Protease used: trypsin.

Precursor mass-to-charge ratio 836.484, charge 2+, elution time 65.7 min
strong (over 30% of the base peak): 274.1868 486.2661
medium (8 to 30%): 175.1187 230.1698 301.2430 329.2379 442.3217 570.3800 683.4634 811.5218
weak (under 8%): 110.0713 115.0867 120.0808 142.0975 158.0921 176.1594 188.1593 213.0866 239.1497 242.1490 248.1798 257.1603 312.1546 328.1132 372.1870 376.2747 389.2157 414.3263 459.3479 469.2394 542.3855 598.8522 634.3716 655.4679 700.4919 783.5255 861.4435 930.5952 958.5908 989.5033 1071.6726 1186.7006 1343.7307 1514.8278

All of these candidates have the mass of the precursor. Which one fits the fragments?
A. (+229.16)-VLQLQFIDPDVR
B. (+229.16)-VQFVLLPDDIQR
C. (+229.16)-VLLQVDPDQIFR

Select A ((+229.16)-VLQLQFIDPDVR). Match counts for b and y ions: 15 for A, 4 for B and 6 for C.

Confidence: almost certain
Ion assignments: 120.0808 [imm(F)] | 158.0921 [y1-NH3+] | 175.1187 [y1+] | 213.0866 [internal-DP] | 230.1698 [cleaved tag] | 242.1490 [internal-LQ] | 257.1603 [y2-NH3+] | 274.1868 [y2+] | 301.2430 [a1+] | 312.1546 [internal-PDV] | 328.1132 [internal-DPD] | 329.2379 [b1+] | 372.1870 [y3-NH3+] | 389.2157 [y3+] | 414.3263 [a2+] | 442.3217 [b2+] | 469.2394 [y4-NH3+] | 486.2661 [y4+] | 542.3855 [a3+] | 570.3800 [b3+] | 655.4679 [a4+] | 683.4634 [b4+] | 783.5255 [a5+] | 811.5218 [b5+] | 861.4435 [y7+] | 930.5952 [a6+] | 958.5908 [b6+] | 989.5033 [y8+] | 1071.6726 [b7+] | 1186.7006 [b8+] | 1343.7307 [y11+]